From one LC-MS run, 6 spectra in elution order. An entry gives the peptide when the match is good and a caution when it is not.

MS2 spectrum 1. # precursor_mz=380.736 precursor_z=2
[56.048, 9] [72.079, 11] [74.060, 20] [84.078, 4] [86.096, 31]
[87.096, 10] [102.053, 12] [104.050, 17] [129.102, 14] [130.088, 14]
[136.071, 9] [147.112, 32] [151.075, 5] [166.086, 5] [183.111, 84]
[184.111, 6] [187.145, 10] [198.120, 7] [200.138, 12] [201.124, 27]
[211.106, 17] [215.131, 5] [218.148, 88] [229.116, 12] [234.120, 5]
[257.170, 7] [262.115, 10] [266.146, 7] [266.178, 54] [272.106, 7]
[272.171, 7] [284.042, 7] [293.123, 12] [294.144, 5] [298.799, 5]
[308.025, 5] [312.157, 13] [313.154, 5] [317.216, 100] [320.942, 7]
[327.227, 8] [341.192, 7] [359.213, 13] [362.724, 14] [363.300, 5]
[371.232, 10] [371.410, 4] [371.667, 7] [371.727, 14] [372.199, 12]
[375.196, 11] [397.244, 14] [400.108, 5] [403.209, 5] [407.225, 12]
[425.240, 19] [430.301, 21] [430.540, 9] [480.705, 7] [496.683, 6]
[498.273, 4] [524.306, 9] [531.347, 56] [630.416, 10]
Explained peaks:
| m/z | ion |
|---|---|
| 147.112 | y1+ |
| 218.148 | y2+ |
| 317.216 | y3+ |
| 430.301 | y4+ |
| 531.347 | y5+ |
| 266.178 | y5++ |
| 630.416 | y6+ |
| 229.116 | b2+ |
| 129.102 | y1-H2O+ |
| 130.088 | y1-NH3+ |
| 200.138 | y2-H2O+ |
| 257.170 | y5-H2O++ |
| 211.106 | b2-H2O+ |
| 312.157 | b3-H2O+ |
| 425.240 | b4-H2O+ |
| 524.306 | b5-H2O+ |
| 201.124 | a2+ |
| 371.232 | precursor-H2O++ |
| 72.079 | Imm-V |
| 74.060 | Imm-T |
| 86.096 | Imm-L/I |
Best match: EVTIVAK isolated at M+1
Reliability: 99%
Lower-ranked matches: none found
Modified residues: none; Backbone bonds with an ion: 6 of 6; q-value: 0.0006; Residues the ladder does not order: none

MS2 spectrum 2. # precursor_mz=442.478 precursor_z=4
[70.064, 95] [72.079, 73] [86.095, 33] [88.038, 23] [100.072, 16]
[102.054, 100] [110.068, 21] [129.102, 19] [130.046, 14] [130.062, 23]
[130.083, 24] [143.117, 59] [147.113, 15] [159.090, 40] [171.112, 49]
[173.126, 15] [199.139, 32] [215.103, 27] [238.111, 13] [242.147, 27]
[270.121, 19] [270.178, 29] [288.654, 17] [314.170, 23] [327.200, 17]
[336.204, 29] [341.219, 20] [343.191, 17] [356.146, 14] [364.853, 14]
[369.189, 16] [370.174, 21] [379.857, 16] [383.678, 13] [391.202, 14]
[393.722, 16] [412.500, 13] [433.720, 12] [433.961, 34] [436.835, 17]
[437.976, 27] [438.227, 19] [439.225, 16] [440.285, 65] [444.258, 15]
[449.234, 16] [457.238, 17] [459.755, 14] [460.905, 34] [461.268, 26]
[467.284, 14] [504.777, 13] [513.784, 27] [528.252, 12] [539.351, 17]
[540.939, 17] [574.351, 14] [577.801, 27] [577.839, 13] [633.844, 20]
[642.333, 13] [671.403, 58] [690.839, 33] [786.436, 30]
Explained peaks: no ion series assigned
Best match: unknown

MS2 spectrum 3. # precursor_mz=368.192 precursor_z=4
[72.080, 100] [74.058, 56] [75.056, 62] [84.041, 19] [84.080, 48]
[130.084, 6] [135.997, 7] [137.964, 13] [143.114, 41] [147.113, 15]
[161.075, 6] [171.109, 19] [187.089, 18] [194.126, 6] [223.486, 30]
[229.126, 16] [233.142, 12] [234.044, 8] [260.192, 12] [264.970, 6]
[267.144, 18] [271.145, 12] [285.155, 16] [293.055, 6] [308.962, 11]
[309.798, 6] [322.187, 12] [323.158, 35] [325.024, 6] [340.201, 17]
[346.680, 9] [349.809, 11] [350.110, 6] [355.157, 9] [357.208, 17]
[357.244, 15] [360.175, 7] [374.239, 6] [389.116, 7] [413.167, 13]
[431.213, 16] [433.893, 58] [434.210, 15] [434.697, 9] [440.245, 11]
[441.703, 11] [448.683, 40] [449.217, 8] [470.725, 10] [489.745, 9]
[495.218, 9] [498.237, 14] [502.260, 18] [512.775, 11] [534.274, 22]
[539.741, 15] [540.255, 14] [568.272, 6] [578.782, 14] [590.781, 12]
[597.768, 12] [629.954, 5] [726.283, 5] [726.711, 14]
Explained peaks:
| m/z | ion |
|---|---|
| 147.113 | y1+ |
| 260.192 | y2+ |
| 374.239 | y3+ |
| 449.217 | y8++ |
| 534.274 | y10++ |
| 171.109 | b2+ |
| 726.283 | b7+ |
| 130.084 | y1-NH3+ |
| 357.208 | y3-NH3+ |
| 489.745 | y9-H2O++ |
| 590.781 | y11-H2O++ |
| 143.114 | a2+ |
| 72.080 | Imm-V |
| 84.080 | Imm-K-NH3 |
Best match: GITMAVDAVVTNLK plus a potassium ion in place of a proton (+37.956 Da), site not determined
Reliability: 40%
Lower-ranked matches: none found

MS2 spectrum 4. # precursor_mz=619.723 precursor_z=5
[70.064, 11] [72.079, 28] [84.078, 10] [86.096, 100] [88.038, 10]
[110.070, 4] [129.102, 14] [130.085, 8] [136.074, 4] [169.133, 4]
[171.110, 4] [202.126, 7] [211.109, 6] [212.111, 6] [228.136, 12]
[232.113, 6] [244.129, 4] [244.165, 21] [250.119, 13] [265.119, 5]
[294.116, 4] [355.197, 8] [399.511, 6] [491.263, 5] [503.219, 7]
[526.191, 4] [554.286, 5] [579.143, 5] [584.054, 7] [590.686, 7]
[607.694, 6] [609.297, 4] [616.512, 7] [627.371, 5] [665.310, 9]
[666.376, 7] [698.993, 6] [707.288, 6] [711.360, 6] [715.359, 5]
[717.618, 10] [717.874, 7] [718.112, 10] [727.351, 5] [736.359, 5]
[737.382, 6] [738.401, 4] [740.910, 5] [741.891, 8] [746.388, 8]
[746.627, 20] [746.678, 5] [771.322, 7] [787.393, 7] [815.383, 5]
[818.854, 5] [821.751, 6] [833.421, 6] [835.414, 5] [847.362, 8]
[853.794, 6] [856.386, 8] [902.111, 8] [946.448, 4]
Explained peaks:
| m/z | ion |
|---|---|
| 244.165 | y2+ |
| 665.310 | y5+ |
| 736.359 | y6+ |
| 835.414 | y7+ |
| 771.322 | y13++ |
| 856.386 | y15++ |
| 228.136 | b2+ |
| 129.102 | y1-H2O+ |
| 130.085 | y1-NH3+ |
| 355.197 | y3-H2O+ |
| 818.854 | y14-H2O++ |
| 847.362 | y15-H2O++ |
| 211.109 | b2-NH3+ |
| 503.219 | b4-NH3+ |
| 627.371 | b11-NH3++ |
| 70.064 | Imm-P |
| 72.079 | Imm-V |
| 86.096 | Imm-L/I |
| 88.038 | Imm-D |
| 110.070 | Imm-H |
| 136.074 | Imm-Y |
Best match: LNYELTVKPVILGLETDHSVVAEYEPK + a potassium ion in place of a proton (+37.956 Da) (site open)
Reliability: 40%
Lower-ranked matches: none found

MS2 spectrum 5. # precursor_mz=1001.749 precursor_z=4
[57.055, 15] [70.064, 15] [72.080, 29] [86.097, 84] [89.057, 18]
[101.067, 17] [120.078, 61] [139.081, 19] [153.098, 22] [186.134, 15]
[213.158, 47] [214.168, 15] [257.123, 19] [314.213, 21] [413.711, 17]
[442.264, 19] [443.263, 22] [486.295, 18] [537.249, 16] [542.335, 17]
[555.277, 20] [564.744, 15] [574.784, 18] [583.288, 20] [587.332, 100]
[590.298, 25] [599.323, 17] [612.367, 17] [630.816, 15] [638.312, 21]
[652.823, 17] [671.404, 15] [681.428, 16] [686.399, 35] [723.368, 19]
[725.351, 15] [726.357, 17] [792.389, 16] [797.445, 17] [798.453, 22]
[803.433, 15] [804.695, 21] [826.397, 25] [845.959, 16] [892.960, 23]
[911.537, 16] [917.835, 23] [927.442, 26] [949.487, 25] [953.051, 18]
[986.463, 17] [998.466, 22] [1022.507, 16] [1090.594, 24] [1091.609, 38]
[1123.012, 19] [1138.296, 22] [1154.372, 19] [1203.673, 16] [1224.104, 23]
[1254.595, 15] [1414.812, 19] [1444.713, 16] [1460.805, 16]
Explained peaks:
| m/z | ion |
|---|---|
| 638.312 | y6+ |
| 725.351 | y7+ |
| 826.397 | y8+ |
| 927.442 | y9+ |
| 998.466 | y10+ |
| 213.158 | b2+ |
| 583.288 | b10++ |
| 792.389 | b14++ |
| 949.487 | b17++ |
| 1224.104 | b22++ |
| 101.067 | y2-NH3++ |
| 574.784 | b10-NH3++ |
| 630.816 | b11-H2O++ |
| 1022.507 | b18-NH3++ |
| 70.064 | Imm-P |
| 72.080 | Imm-V |
| 86.097 | Imm-L/I |
| 120.078 | Imm-F |
| 726.357 | y7+ iso1 |
Best match: VLNNHPQFQSISAFSNIYNNTGIFGIQATTSSDFAAK isolated at M+1
Reliability: 70%
Lower-ranked matches: VLNNHPQFQSISAFSNIYNN(+0.98)TGIFGIQATTSSDFAAK 5%
Either deamidation, or the instrument picked a heavier isotope.

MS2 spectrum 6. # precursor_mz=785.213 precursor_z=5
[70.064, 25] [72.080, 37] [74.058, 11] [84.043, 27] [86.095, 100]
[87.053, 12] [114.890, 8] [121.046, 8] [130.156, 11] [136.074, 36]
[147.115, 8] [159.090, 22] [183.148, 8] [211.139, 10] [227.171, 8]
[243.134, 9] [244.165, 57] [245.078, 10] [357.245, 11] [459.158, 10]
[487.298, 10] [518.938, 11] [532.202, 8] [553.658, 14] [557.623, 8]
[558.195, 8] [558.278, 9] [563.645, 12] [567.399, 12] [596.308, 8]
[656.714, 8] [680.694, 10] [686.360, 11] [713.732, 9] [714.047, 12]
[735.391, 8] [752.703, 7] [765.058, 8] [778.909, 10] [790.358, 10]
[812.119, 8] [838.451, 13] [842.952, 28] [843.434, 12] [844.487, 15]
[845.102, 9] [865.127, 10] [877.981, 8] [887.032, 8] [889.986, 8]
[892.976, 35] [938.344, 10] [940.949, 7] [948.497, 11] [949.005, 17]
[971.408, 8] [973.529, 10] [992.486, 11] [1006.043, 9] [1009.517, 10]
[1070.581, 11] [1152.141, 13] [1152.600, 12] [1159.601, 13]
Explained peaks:
| m/z | ion |
|---|---|
| 147.115 | y1+ |
| 244.165 | y2+ |
| 357.245 | y3+ |
| 844.487 | y7+ |
| 973.529 | y8+ |
| 1159.601 | y9+ |
| 1009.517 | y25+++ |
| 596.308 | b16+++ |
| 845.102 | b22+++ |
| 686.360 | y11-H2O++ |
| 227.171 | int. IL |
| 243.134 | int. LE |
| 532.202 | int. DETW |
| 70.064 | Imm-P |
| 72.080 | Imm-V |
| 84.043 | Imm-E-H2O |
| 86.095 | Imm-L/I |
| 136.074 | Imm-Y |
| 159.090 | Imm-W |
Best match: VPVLVHHNKPLAESQVILEYIDETWENYPILPK with a potassium ion in place of a proton (+37.956 Da); the site is not settled
Reliability: 40%
Lower-ranked matches: none found

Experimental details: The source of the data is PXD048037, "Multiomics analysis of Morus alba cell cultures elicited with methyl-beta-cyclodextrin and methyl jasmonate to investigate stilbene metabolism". The biological material was derived from Morus alba. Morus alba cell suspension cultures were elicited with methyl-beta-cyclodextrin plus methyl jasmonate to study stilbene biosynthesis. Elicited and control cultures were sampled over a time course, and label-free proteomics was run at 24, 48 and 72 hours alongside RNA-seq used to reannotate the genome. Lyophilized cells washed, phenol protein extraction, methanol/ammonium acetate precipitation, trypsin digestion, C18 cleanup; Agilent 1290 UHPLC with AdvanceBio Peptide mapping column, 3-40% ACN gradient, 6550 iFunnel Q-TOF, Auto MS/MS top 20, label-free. Sample conditions: material: suspension culture cells; extract: total protein, phenol extraction, tryptic digest; time: 72 h. Proteins were proteolysed with trypsin. The spectra come from 6550 iFunnel Q-TOF LC/MS, and fragmentation was by CID.